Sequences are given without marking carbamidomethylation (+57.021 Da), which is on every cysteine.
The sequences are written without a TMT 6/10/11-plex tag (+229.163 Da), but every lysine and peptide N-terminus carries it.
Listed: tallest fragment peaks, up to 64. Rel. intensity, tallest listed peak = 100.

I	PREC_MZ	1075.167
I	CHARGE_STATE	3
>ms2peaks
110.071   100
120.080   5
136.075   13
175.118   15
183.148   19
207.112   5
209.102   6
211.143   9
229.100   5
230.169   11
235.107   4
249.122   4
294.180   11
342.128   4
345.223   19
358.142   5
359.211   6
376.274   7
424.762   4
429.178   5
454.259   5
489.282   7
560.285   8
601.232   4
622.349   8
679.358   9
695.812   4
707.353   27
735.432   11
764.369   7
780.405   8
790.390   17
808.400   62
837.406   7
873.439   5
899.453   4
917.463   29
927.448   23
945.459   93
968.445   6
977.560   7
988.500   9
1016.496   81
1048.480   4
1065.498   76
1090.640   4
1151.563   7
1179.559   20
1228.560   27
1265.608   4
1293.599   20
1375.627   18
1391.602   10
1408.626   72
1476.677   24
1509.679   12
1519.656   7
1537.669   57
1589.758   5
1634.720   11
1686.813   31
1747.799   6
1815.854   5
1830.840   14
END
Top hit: EGSGFTHAYNDEPITFYPMEAYEGLR, secure
Formula: C143[13C]4H208N33[15N]O46S | Theoretical neutral mass: 3222.4807 Da | Share of listed intensity explained: 92% | Bond coverage: 19 of 25 | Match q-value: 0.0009 | From protein: Protein phosphatase 1 regulatory subunit 32 (NEMVEDRAFT_v1g183220, A7RXX1) | Residues: 197-222 | Protein's organism: Nematostella vectensis
What each peak is:
| m/z | ion |
|---|---|
| 175.118 | y1 |
| 345.223 | y3 |
| 837.406 | y7 |
| 968.445 | y8 |
| 1065.498 | y9 |
| 1228.560 | y10 |
| 1375.627 | y11 |
| 1476.677 | y12 |
| 1589.758 | y13 |
| 1686.813 | y14 |
| 1815.854 | y15 |
| 359.211 | b1 |
| 560.285 | b4 |
| 707.353 | b5 |
| 808.400 | b6 |
| 945.459 | b7 |
| 1016.496 | b8 |
| 1179.559 | b9 |
| 1293.599 | b10 |
| 1408.626 | b11 |
| 1537.669 | b12 |
| 1634.720 | b13 |
| 1747.799 | b14 |
| 1048.480 | y9-NH3 |
| 790.390 | b6-H2O |
| 927.448 | b7-H2O |
| 1391.602 | b11-NH3 |
| 695.812 | b11-H2O²⁺ |
| 1519.656 | b12-H2O |
| 1830.840 | b15-H2O |
| 679.358 | a5 |
| 780.405 | a6 |
| 917.463 | a7 |
| 988.500 | a8 |
| 1151.563 | a9 |
| 1265.608 | a10 |
| 1509.679 | a12 |
| 183.148 | internal PI-CO |
| 207.112 | internal AY-CO |
| 209.102 | internal HA |
| 211.143 | internal PI |
| 229.100 | internal PM |
| 235.107 | internal AY |
| 249.122 | internal FT |
| 342.128 | internal DEP |
| 358.142 | internal PME |
| 429.178 | internal PMEA |
| 110.071 | immonium H |
| 120.080 | immonium F |
| 136.075 | immonium Y |
| 230.169 | whole tag |

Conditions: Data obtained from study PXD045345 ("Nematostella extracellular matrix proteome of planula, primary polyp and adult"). Source organism: Nematostella vectensis. Conditions of this sample: material: decellularized mesoglea (extracellular matrix). enzyme=trypsin. Instrument = Q Exactive.